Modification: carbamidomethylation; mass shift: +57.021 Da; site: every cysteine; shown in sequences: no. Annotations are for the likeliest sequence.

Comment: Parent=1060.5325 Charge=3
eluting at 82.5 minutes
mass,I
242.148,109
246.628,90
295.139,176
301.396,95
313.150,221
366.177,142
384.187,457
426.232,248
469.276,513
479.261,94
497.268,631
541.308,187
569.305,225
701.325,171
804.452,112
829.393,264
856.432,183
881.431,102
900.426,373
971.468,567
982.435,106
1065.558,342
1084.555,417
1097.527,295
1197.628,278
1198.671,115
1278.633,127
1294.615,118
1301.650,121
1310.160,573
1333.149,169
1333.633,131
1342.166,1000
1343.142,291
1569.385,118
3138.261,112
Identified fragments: [(541.308, "y5"), (701.325, "y6 +C"), (829.393, "y7 +Q"), (900.426, "y8 +A"), (971.468, "y9 +A"), (1084.555, "y10 +L"), (1197.628, "y11 +L"), (1342.166, "y24^2+"), (384.187, "b4"), (497.268, "b5 +L"), (804.452, "b8 +PPI"), (1065.558, "b10 +FN"), (1310.160, "y24-64^2+"), (1333.149, "y24-18^2+"), (1333.633, "y24-17^2+"), (366.177, "b4-18"), (479.261, "b5-18"), (469.276, "a5"), (242.148, "internal-QL"), (295.139, "internal-PSQ-18"), (313.150, "internal-PSQ"), (426.232, "internal-PSQL"), (569.305, "internal-PPIFN")]
Rank 1: APSQLPPIFNPTSQDIEM(ox)LLAAQCHLGSK
Estimated probability: 0.90
PTMs: oxidation on M18; Elemental formula: C139H223N37O44S2; Matched intensity: 80%; Cleavages seen: 11 of 28; Protein match: Small ribosomal subunit protein uS2 (RPS0, A0A1L9UW38); Residues: 2-30; Neutral mass: 3178.576 Da; Order taken from the database: A1-Q4, P6-I8, F9-N10, P11-M18, H25-K29

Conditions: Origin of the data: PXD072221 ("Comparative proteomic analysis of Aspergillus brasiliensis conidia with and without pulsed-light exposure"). The sample comes from Aspergillus brasiliensis CBS 101740. Sample conditions: strain: CBS 101740; material: conidia; treatment: pulsed light; dose: 1.24 J/cm2. Proteins were subjected to digestion with trypsin. The measurements were made on Q Exactive HF.